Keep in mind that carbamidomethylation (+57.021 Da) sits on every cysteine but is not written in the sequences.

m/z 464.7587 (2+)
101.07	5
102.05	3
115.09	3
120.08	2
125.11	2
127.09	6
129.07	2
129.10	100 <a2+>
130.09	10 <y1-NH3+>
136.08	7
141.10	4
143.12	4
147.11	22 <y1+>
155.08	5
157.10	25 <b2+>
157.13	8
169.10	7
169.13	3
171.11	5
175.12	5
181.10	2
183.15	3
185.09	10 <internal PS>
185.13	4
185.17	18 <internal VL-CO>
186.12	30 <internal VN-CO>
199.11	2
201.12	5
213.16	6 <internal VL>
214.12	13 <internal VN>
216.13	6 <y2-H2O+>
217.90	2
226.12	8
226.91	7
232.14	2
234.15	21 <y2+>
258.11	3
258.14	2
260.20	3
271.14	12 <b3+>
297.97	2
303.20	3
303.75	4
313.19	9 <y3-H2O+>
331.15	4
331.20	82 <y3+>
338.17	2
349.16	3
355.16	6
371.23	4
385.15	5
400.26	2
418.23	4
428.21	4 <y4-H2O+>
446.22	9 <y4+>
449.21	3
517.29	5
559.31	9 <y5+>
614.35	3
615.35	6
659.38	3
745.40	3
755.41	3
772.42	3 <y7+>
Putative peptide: GVNVLDPSK 0.99
Modified residues: none; Elemental formula: C40H69N11O14; Error: +0.3 ppm; Matched intensity: 68%; Source protein: Cytosolic Prostaglandin E synthase (cPges, Q9VH95); Taxon: Drosophila melanogaster

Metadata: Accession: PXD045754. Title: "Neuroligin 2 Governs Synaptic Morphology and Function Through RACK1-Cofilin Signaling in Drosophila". The specimen is from Drosophila melanogaster. The sample: extract: affinity pull-down. Digest: trypsin. Instrument: Q Exactive, HCD.